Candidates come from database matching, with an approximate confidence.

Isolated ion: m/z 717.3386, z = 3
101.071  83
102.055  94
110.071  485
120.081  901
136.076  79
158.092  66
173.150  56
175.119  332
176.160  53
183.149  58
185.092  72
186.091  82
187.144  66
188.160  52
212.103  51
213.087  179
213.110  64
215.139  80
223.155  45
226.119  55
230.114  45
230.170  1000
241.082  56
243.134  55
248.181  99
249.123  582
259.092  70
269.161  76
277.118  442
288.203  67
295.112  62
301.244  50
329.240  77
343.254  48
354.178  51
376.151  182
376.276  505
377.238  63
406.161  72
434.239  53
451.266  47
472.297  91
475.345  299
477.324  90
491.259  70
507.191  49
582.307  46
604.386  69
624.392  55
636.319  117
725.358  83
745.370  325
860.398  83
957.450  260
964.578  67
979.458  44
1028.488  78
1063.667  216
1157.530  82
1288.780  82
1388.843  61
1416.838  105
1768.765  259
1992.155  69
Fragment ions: 101.071 = immonium Q, 102.055 = immonium E, 110.071 = immonium H, 120.081 = immonium F, 230.170 = intact tag, 269.161 = y2, 377.238 = b1, 636.319 = b4, 979.458 = b7, 1768.765 = b13
Matches: {"(tmt)-FSGDLDDQTC(cam)REDLHI": 0.45}

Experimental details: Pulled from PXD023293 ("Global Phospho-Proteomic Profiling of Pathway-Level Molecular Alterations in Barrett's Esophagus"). Organism: Homo sapiens. Recorded for this sample: material: esophageal biopsy; multiplexed: Barrett's esophagus, paired adjacent normal and non-Barrett's control biopsies. Protein cleavage by trypsin. MS instrument: Q Exactive HF-X. Note that fragments of known charge are reported as if singly charged.